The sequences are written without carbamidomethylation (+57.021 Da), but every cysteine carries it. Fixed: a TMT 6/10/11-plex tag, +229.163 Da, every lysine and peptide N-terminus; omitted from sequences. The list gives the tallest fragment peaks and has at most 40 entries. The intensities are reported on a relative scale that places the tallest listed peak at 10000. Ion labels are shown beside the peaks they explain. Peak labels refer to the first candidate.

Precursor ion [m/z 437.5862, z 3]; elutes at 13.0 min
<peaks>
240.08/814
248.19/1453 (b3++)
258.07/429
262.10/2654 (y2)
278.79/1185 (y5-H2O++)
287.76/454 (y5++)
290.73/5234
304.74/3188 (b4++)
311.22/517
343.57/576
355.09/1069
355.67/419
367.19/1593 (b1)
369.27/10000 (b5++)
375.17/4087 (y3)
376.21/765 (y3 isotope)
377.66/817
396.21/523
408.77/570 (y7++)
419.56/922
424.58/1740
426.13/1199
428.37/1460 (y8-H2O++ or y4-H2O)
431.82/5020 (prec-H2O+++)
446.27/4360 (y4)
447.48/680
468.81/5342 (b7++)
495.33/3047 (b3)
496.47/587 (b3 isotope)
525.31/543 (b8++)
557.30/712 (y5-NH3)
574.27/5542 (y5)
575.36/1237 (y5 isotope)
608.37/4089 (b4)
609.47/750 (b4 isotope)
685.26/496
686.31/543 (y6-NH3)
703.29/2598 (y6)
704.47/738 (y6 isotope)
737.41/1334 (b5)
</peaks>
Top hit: HAGIEQAISR, 99%
Modified residues: only the fixed ones
Chemical formula: C53[13C]4H96N17[15N]O17
Calculated mass: 1309.7305 Da
Error: +4.7 ppm
Bonds covered: 7 of 9
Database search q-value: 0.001
From protein: Isocitrate lyase (aceA, P0A9G6)
Protein's organism: Escherichia coli
Measured neutral mass: 1309.737 Da
Order taken from the database: A2-G3, S9-R10

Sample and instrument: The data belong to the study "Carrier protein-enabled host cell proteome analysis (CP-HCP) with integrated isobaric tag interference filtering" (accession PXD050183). The sample under study is from Escherichia coli. Conditions of this sample: strain: DH5-alpha; material: cell lysate digest; medium: LB broth. Digestion: trypsin. Mass spectrometer: Orbitrap Fusion. Fragmentation method: CID. MS2 resolution: low (0.5 m/z tolerance).